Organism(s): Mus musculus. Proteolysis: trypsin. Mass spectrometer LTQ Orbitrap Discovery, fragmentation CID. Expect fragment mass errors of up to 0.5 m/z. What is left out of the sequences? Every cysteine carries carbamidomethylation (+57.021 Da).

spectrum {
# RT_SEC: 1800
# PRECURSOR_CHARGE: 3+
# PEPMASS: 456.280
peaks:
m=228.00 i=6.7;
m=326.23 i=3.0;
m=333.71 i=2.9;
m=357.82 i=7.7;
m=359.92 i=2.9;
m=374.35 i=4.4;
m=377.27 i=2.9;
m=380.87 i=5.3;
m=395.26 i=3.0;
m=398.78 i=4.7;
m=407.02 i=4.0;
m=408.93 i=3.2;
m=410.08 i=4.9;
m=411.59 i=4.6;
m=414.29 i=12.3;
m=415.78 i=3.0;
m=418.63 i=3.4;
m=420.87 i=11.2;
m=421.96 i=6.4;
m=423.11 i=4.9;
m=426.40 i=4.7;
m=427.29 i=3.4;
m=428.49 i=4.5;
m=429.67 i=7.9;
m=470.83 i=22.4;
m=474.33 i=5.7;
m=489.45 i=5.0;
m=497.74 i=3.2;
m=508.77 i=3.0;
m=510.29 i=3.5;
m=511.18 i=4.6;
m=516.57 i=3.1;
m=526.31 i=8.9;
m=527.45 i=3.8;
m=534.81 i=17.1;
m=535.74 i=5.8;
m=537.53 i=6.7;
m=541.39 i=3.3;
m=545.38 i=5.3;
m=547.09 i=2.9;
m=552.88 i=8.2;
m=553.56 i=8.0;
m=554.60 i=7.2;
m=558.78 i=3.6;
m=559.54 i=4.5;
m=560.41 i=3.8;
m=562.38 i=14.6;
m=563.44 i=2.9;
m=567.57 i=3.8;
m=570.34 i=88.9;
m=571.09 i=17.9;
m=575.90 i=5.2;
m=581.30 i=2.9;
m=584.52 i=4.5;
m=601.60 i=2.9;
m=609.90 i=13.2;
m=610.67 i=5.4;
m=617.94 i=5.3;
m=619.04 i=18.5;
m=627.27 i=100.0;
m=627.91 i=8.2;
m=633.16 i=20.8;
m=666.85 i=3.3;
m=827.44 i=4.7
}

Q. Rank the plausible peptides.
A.
  INAQLPLKDKAR (99%)

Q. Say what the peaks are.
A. 627.27 = y11++, 570.34 = y10++, 470.83 = y8++, 534.81 = y9++, 414.29 = y7++, 526.31 = y9-NH3++ or y9-H2O++, 827.44 = y7, 374.35 = y3

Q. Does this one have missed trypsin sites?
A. Yes; the enzyme missed 2, after K8 and K10.